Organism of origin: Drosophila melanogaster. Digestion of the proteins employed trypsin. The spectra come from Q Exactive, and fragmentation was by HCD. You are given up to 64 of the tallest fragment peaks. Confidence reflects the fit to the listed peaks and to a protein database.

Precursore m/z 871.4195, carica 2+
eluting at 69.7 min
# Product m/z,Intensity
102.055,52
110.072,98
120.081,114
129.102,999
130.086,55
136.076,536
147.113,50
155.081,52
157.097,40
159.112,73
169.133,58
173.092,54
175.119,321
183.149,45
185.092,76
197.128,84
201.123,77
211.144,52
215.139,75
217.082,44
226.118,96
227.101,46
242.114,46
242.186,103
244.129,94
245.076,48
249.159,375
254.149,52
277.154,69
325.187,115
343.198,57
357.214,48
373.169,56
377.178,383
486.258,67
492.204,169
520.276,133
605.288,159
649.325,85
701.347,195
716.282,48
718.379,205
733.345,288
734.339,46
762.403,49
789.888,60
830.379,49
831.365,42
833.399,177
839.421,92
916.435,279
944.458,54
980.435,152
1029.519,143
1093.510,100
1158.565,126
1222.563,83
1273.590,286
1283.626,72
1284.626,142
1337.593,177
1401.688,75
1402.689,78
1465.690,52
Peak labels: 136.08 [imm. Y]; 377.18 [y3]; 249.16 [a2]; 175.12 [y1]; 733.35 [y12(2+)]; 1273.59 [y11-64]; 916.44 [y8-64]; 718.38 [y6]; 701.35 [y6-17]; 1337.59 [y11]; 833.40 [y7]; 492.20 [y4]; 605.29 [y5]; 980.44 [y8]; 1029.52 [y9-64]; 520.28 [b4]; 1158.57 [y10-64]; 242.19 [int(LK)]; 1093.51 [y9]; 244.13 [int(KD)]; 839.42 [p-64(2+)]; 649.33 [b5]; 1222.56 [y10]; 1402.69 [y12-64 isotope]; 1401.69 [y12-64]; 277.15 [b2]; 486.26 [int(LKDE)]; 789.89 [y13(2+)]; 373.17 [int(KDE)]; 102.06 [imm. E]; 1465.69 [y12]; 762.40 [b6]; 357.21 [int(LKD)]; 245.08 [int(DE)]; 217.08 [int(DE-28)]
Candidates:
1. YLKDEIM[Oxidation]DIIDSDR	almost certain, 99%
Error: +0.2 ppm | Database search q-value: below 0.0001 | Observed mass: 1740.824 Da | Stretches of unproven order: S12-D13